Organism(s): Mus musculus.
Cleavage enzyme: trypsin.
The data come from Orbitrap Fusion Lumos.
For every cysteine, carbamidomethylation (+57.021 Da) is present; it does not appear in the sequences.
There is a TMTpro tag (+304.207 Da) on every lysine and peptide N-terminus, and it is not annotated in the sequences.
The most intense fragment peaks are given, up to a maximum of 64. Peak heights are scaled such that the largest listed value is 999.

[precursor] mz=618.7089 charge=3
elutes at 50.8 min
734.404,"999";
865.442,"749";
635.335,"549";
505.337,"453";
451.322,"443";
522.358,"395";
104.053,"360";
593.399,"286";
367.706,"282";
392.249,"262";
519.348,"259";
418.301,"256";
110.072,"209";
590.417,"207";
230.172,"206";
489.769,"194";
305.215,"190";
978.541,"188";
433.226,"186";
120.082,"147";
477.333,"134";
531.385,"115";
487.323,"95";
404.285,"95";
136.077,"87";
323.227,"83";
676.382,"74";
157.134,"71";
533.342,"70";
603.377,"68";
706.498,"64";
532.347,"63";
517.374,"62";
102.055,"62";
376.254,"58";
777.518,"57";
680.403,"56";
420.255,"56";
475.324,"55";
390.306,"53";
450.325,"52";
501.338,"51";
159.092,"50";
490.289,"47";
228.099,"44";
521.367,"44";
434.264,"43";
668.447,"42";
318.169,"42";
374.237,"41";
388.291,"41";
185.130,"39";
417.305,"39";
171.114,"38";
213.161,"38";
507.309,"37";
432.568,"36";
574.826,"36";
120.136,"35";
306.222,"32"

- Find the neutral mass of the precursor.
  Mass (neutral) 1853.105 Da, computed as (m/z − 1.00728) × 3.

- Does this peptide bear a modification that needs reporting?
  Negative.

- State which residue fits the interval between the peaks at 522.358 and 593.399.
  They sit 71.041 apart, and that matches alanine (A) (residue mass 71.037).

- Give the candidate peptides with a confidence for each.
  DTNVMLVALAAK
How sure: 99%

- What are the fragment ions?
  734.404 → b_4
865.442 → b_5
635.335 → b_3
505.337 → y_2-NH3
451.322 → y_1
522.358 → y_2
104.053 → M immonium
593.399 → y_3
392.249 → a_1
305.215 → cleaved tag
978.541 → b_6
157.134 → internal-AL-CO
777.518 → y_5
185.130 → internal-AL
171.114 → internal-VA
213.161 → internal-LV